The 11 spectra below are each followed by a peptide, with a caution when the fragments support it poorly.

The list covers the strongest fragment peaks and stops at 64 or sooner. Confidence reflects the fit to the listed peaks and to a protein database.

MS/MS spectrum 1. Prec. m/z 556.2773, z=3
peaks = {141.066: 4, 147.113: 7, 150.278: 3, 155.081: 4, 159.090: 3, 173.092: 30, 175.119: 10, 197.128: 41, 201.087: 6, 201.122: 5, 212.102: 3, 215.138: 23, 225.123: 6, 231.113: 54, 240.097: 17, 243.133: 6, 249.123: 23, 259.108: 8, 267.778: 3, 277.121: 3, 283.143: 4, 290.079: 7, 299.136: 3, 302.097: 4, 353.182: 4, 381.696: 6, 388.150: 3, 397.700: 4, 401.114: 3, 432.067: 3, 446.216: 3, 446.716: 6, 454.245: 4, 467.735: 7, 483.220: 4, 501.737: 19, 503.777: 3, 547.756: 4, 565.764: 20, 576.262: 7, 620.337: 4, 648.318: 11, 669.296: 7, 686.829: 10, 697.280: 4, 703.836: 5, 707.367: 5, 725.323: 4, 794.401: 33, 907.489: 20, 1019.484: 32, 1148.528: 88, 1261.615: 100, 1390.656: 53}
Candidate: ELQC(cam)EVLSSTSERK selected as M+1 [99%]
Marked peaks: 147.113 [y(1)] | 215.138 [a(2)] | 225.123 [b(2)-H2O] | 243.133 [b(2)] | 353.182 [b(3)-H2O] | 397.700 [y(7) 2+] | 454.245 [y(8) 2+] | 503.777 [y(9) 2+] | 620.337 [y(5)] | 648.318 [y(11) 2+] | 703.836 [y(12)-NH3 2+] | 707.367 [y(6)] | 794.401 [y(7)] | 907.489 [y(8)]

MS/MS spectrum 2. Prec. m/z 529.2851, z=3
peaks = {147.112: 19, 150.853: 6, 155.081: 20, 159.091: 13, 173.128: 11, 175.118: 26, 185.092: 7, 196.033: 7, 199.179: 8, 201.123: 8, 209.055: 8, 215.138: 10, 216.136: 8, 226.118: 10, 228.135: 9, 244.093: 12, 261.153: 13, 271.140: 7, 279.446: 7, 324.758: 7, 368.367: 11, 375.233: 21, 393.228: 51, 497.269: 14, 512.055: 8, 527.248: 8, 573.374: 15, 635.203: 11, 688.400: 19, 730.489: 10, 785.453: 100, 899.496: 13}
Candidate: EKNRASNPDVVLSR selected as M+1 [80%]
Marked peaks: 173.128 [int(LS-CO)] | 175.118 [y(1)] | 201.123 [int(LS)] | 375.233 [y(3)] | 393.228 [y(7) 2+] | 573.374 [y(5)] | 688.400 [y(6)] | 785.453 [y(7)] | 899.496 [y(8)]

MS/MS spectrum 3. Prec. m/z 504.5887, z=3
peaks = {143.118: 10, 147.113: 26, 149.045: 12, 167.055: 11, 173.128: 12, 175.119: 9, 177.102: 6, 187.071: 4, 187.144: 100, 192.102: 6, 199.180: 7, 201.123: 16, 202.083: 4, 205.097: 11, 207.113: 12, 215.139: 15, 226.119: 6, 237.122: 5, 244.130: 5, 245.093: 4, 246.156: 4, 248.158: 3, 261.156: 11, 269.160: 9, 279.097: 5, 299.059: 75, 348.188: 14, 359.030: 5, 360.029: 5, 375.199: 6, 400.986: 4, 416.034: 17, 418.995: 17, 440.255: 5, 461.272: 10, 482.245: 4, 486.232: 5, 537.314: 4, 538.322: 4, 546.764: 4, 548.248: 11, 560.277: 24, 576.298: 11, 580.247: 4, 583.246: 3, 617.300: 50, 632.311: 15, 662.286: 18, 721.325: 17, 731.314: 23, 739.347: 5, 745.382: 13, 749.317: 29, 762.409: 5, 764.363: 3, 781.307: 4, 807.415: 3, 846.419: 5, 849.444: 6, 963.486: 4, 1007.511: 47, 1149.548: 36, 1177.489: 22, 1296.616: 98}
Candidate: TLFGENSEQRTTK selected as M+1 [99%]
Marked peaks: 147.113 [y(1)] | 187.144 [a(2)] | 215.139 [b(2)] | 248.158 [y(2)] | 482.245 [y(8) 2+] | 546.764 [y(9) 2+] | 745.382 [y(6)-NH3] | 762.409 [y(6)] | 849.444 [y(7)] | 963.486 [y(8)] | 1149.548 [y(10)] | 1296.616 [y(11)]

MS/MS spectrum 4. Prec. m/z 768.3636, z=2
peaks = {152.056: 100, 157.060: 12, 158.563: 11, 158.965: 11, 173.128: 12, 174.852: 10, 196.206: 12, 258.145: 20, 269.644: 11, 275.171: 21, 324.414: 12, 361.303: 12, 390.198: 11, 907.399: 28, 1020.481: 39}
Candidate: NSGSGIISVSEDN(deam)QK [90%]
Marked peaks: 258.145 [y(2)-NH3] | 275.171 [y(2)] | 390.198 [y(3)] | 907.399 [y(8)] | 1020.481 [y(9)]

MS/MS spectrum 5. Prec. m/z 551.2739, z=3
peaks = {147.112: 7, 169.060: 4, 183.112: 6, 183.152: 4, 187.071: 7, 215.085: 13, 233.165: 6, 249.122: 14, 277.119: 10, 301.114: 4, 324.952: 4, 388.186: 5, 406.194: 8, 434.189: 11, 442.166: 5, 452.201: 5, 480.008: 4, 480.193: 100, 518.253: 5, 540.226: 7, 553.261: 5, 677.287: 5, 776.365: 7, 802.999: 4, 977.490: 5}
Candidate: EGVIFETVVHDYDK selected as M+1 [90%]
Marked peaks: 147.112 [y(1)] | 169.060 [b(2)-H2O] | 187.071 [b(2)] | 540.226 [y(4)] | 553.261 [y(9) 2+] | 677.287 [y(5)] | 776.365 [y(6)]

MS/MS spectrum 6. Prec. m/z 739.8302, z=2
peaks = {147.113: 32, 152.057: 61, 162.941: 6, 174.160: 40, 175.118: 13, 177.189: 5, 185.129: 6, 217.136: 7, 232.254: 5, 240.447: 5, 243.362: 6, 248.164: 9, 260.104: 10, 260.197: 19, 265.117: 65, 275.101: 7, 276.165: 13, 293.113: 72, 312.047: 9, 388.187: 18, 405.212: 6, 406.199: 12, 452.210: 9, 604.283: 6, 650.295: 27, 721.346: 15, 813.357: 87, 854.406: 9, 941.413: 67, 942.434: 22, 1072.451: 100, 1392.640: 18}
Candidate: EYLMQYNMETR selected as M+1 [99%]
Marked peaks: 175.118 [y(1)] | 260.104 [int(MQ)] | 265.117 [a(2)] | 275.101 [b(2)-H2O] | 276.165 [y(2)] | 293.113 [b(2)] | 388.187 [b(3)-H2O] | 405.212 [y(3)] | 406.199 [b(3)] | 650.295 [y(5)] | 813.357 [y(6)] | 941.413 [y(7)] | 1072.451 [y(8)]

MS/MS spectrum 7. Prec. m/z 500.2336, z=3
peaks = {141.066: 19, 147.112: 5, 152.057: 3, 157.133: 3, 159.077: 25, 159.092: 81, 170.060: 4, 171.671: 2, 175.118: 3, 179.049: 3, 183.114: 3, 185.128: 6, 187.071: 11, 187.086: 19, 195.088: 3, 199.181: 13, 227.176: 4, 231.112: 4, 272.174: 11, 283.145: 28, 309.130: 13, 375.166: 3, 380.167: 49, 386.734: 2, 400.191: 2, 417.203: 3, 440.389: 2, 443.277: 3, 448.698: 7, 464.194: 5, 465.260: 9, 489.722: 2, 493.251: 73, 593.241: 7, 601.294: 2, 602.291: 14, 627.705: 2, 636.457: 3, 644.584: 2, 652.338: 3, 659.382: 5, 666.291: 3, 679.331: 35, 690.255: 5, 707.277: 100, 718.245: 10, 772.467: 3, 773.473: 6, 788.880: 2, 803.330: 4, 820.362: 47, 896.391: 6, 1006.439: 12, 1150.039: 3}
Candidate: HGNALWLNEREC(cam) [99%]
Marked peaks: 157.133 [int(AL-CO)] | 159.092 [imm W] | 179.049 [y(1)] | 185.128 [int(AL)] | 195.088 [b(2)] | 309.130 [b(3)] | 380.167 [b(4)] | 400.191 [int(NER)] | 464.194 [y(3)] | 465.260 [a(5)] | 493.251 [b(5)] | 593.241 [y(4)] | 679.331 [b(6)] | 690.255 [y(5)-NH3] | 707.277 [y(5)] | 803.330 [y(6)-NH3] | 820.362 [y(6)] | 1006.439 [y(7)]

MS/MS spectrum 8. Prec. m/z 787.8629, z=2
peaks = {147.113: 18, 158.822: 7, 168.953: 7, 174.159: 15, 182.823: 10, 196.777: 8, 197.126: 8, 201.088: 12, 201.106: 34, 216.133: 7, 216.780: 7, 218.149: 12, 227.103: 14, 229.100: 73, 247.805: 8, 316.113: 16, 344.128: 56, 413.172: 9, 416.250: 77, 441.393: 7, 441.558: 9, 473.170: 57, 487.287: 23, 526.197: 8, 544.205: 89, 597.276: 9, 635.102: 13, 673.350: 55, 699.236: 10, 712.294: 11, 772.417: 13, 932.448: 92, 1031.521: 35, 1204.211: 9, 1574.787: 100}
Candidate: (+26)-MADEAVC(cam)VGEAPTAK [85%]
Marked peaks: 147.113 [y(1)] | 201.088 [int(EA)] | 201.106 [a(2)] | 218.149 [y(2)] | 229.100 [b(2)] | 316.113 [int(ADE)] | 344.128 [b(3)] | 416.250 [y(4)] | 473.170 [b(4)] | 487.287 [y(5)] | 526.197 [b(5)-H2O] | 544.205 [b(5)] | 673.350 [y(7)] | 772.417 [y(8)] | 932.448 [y(9)] | 1031.521 [y(10)]

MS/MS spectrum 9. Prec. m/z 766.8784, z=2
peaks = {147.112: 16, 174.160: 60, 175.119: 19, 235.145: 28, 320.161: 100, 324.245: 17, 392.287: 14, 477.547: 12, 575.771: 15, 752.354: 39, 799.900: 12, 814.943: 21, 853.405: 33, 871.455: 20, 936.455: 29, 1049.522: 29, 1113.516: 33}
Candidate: GVYVLM(ox)TGLDYER selected as M+1 [90%]
Marked peaks: 175.119 [y(1)] | 320.161 [b(3)] | 752.354 [y(6)] | 853.405 [y(7)] | 1049.522 [y(9)-CH4SO] | 1113.516 [y(9)]

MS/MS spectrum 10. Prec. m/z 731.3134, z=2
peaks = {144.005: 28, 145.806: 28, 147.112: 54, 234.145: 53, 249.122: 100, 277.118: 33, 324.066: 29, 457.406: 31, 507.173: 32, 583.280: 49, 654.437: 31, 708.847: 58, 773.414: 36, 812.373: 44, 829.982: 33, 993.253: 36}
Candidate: FEENETQFSDSK selected as M+1 [90%]
Marked peaks: 147.112 [y(1)] | 234.145 [y(2)] | 249.122 [a(2)] | 277.118 [b(2)] | 583.280 [y(5)] | 812.373 [y(7)]

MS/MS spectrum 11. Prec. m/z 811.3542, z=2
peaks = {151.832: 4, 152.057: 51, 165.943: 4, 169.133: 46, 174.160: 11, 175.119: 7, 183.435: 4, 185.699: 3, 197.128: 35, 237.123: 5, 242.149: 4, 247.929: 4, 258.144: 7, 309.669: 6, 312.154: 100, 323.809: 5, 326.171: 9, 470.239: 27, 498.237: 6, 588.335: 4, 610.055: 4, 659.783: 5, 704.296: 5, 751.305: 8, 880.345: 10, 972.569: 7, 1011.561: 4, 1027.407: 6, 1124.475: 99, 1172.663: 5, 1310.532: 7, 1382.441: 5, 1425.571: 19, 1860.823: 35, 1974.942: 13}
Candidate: PVDWPFEEGSSDEK [90%]
Marked peaks: 169.133 [a(2)] | 197.128 [b(2)] | 258.144 [y(2)-H2O] | 312.154 [b(3)] | 470.239 [a(4)] | 498.237 [b(4)] | 704.296 [y(12)-H2O 2+] | 751.305 [y(7)] | 880.345 [y(8)] | 1027.407 [y(9)] | 1124.475 [y(10)] | 1310.532 [y(11)] | 1425.571 [y(12)]

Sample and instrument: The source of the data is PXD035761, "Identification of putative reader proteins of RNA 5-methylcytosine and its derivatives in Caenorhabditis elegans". Sample organism: Caenorhabditis elegans. Digestion protease: trypsin. Measurements were performed with Q Exactive as the instrument. These are deconvoluted peaks, so an ion of higher charge, the precursor included, can appear at its 1+ m/z.